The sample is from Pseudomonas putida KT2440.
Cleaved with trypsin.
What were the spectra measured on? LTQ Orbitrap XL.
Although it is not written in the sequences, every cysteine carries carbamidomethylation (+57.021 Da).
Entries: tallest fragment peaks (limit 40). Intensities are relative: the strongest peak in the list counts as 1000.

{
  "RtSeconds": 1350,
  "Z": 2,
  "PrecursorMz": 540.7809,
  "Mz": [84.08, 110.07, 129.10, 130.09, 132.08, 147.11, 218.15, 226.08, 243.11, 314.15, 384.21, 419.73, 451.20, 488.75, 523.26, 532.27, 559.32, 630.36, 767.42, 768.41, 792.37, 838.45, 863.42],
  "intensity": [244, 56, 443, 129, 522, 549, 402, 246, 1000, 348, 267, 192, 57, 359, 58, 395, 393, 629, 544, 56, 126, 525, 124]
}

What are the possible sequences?
1) NQAHAGAAAAAK | 99%

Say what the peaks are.
147.11 y(1), 218.15 y(2), 559.32 y(7), 630.36 y(8), 767.42 y(9), 384.21 y(9)^2+, 838.45 y(10), 419.73 y(10)^2+, 243.11 b(2), 314.15 b(3), 451.20 b(4), 792.37 b(9), 863.42 b(10), 129.10 y(1)-H2O, 130.09 y(1)-NH3, 226.08 b(2)-NH3, 532.27 p-NH3^2+, 84.08 imm(K-NH3), 110.07 imm(H)

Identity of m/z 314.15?
The peak at m/z 314.15 comes from b(3), that is, the first 3 residues (NQA), charge 1+.

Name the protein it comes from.
Cell division protein FtsZ (ftsZ, Q59692), residues 366 to 377.

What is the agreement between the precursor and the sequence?
The deviation from the calculated m/z of 540.7809 is 0.0 ppm.